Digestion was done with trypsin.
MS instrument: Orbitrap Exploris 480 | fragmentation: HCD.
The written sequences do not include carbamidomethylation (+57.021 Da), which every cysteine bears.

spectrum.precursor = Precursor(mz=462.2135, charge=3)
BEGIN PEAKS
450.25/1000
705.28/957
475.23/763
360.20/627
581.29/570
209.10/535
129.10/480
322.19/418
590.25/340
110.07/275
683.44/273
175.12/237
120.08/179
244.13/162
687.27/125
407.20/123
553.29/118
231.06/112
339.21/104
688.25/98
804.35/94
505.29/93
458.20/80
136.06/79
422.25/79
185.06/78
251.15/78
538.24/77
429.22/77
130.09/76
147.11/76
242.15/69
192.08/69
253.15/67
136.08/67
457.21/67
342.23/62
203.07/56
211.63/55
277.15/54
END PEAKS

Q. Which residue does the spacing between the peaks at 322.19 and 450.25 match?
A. The residue mass of glutamine (Q) is 128.06, which matches the gap of 128.06.

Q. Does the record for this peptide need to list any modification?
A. Yes. Present: deamidation on N7 and deamidation on N9.

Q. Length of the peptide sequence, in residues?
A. 12 residues.

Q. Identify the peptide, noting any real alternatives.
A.
1) AHIQMVN(deam)DN(deam)GQR: confident, 99%

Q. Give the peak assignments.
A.
* 110.07 = immonium H
* 175.12 = y1
* 203.07 = int N(deam)D-CO
* 209.10 = b2
* 231.06 = int N(deam)D
* 242.15 = int IQ
* 251.15 = int HI
* 322.19 = b3
* 360.20 = y3
* 422.25 = a4
* 450.25 = b4
* 457.21 = y4-H2O
* 458.20 = y4-NH3
* 475.23 = y4
* 553.29 = a5
* 581.29 = b5
* 590.25 = y5
* 687.27 = y6-H2O
* 688.25 = y6-NH3
* 705.28 = y6
* 804.35 = y7

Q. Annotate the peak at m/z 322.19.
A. The peak at m/z 322.19 is the ion b3, which here means the first 3 residues (AHI), charge 1+.